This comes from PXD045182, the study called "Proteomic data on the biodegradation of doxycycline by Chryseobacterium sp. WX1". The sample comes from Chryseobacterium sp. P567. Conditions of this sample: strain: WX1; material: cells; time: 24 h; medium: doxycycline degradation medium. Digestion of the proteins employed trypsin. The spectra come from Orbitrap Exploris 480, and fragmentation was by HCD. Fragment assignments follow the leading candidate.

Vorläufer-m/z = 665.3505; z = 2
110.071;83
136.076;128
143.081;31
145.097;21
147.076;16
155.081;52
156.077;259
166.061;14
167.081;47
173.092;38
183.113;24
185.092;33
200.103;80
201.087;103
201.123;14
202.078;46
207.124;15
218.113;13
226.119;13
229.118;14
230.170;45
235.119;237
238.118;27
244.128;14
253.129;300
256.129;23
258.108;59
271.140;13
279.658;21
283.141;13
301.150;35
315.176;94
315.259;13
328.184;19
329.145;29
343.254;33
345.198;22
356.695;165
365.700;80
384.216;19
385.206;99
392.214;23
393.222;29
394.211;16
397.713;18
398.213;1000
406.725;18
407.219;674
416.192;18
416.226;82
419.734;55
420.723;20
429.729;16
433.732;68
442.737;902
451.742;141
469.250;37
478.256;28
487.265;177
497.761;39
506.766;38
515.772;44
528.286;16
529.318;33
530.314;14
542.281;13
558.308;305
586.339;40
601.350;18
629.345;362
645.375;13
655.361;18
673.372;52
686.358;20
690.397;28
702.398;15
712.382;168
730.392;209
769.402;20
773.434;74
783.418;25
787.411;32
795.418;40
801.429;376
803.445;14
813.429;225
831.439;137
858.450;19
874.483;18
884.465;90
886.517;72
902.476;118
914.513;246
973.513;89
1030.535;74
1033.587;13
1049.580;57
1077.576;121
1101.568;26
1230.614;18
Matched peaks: 156.077 y1 +H | 253.129 y2 +P | 416.192 y3 +Y | 343.254 b1 +[+229.1629]-I | 529.318 b3 +GE | 586.339 b4 +G | 673.372 b5 +S | 801.429 b6 +Q | 914.513 b7 +I | 1077.576 b8 +Y | 235.119 y2-H2O | 655.361 b5-H2O | 783.418 b6-H2O | 315.259 a1 | 645.375 a5 | 773.434 a6 | 886.517 a7 | 1049.580 a8 | 110.071 H immonium | 136.076 Y immonium | 230.170 tag ion
Peptide: [+229.1629]-IGEGSQIYPH, probability 99%
Modified residues: a TMT 6/10/11-plex tag on the N-terminus
Matched intensity: 25%
Bonds covered: 8 of 9
From protein: UDP-3-O-acylglucosamine N-acyltransferase (lpxD, A0A0N0ZV52)
Protein positions: 131-140